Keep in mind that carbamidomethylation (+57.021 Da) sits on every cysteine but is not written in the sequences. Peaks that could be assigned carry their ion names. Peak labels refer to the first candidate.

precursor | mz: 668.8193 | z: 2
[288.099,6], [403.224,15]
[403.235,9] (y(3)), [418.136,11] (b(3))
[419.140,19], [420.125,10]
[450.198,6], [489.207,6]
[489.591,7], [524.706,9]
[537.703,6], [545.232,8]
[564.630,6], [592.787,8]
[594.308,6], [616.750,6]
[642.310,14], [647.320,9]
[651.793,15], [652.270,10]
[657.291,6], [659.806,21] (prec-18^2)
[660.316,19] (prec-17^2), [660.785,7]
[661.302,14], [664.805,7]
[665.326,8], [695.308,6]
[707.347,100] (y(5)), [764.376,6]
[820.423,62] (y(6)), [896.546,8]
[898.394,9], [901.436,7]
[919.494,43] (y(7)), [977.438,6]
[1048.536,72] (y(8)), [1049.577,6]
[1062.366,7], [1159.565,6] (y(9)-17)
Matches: {"CQEVINW(kyn)LDR": "85%"}
Modifications: oxidation to kynurenine on W7; Explained intensity: 57%; Order taken from the database: C1-Q2, N6-W7, L8-R10

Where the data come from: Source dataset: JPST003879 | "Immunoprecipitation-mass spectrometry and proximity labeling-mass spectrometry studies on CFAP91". Organism: Mus musculus. The sample: method: nanoLC-MS/MS, timsTOF Pro. The enzyme used for digestion was trypsin.